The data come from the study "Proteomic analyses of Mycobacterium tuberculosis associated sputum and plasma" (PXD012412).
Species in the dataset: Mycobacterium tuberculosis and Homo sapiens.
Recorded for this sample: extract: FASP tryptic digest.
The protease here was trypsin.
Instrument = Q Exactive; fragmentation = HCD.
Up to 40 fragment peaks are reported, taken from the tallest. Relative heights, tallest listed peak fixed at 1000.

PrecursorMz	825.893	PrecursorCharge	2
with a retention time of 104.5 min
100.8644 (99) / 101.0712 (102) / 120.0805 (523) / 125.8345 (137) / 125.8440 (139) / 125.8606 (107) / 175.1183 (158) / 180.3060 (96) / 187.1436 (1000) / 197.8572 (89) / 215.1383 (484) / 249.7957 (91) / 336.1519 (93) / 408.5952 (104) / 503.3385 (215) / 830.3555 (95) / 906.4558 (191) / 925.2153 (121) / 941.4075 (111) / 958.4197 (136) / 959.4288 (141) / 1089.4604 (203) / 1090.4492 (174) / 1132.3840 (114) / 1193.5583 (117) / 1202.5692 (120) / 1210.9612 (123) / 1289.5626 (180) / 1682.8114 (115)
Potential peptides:
1. TLFSLMQYSEEFR, 99%
Modifications: none
Elemental formula: C75H111N17O23S
Intensity explained: 58%
Backbone bonds with an ion: 6 of 12
Species: Homo sapiens
Precursor neutral mass: 1649.771 Da
Stretches of unproven order: T1-L2, S4-L5, Y8-F12
Identified fragments: 101.0712 immonium Q, 120.0805 immonium F, 175.1183 y1, 187.1436 a2, 215.1383 b2, 830.3555 y6, 941.4075 y7-NH3, 958.4197 y7, 959.4288 y7 M+1, 1089.4604 y8, 1289.5626 y10